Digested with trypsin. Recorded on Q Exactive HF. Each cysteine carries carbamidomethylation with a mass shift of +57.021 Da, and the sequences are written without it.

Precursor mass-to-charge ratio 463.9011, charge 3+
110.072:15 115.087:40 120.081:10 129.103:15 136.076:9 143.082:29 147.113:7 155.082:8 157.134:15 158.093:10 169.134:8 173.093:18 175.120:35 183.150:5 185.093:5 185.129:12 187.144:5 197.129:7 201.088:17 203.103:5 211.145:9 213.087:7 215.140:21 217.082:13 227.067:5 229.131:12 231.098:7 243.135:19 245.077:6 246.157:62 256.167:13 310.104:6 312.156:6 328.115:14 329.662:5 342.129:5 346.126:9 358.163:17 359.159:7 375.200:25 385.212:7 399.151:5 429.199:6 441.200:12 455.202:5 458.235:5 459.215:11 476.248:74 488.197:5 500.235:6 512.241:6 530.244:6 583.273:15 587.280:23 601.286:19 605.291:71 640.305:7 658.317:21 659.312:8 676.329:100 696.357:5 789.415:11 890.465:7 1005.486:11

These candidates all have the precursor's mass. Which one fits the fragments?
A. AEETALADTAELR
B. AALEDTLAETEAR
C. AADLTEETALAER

B (AALEDTLAETEAR). Compare the matched b and y ions: 2 for A, 14 for B and 5 for C.

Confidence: very high, 99%
Identified fragments: 175.120 = y1, 246.157 = y2, 375.200 = y3, 476.248 = y4, 605.291 = y5, 676.329 = y6, 789.415 = y7, 890.465 = y8, 1005.486 = y9, 143.082 = b2, 256.167 = b3, 385.212 = b4, 500.235 = b5, 601.286 = b6, 158.093 = y1-NH3, 229.131 = y2-NH3, 458.235 = y4-H2O, 587.280 = y5-H2O, 658.317 = y6-H2O, 329.662 = y6-H2O^2+, 583.273 = b6-H2O, 696.357 = b7-H2O, 115.087 = a2, 157.134 = internal-AL-CO, 173.093 = internal-AE-CO, 185.129 = internal-AL, 187.144 = internal-TL-CO, 197.129 = internal-TL-H2O, 201.088 = internal-AE, 203.103 = internal-ET-CO, 213.087 = internal-ET-H2O, 215.140 = internal-TL, 217.082 = internal-DT, 227.067 = internal-ED-H2O, 231.098 = internal-ET, 243.135 = internal-LE, 245.077 = internal-ED, 328.115 = internal-EDT-H2O, 346.126 = internal-EDT, 358.163 = internal-LED, 429.199 = internal-ALED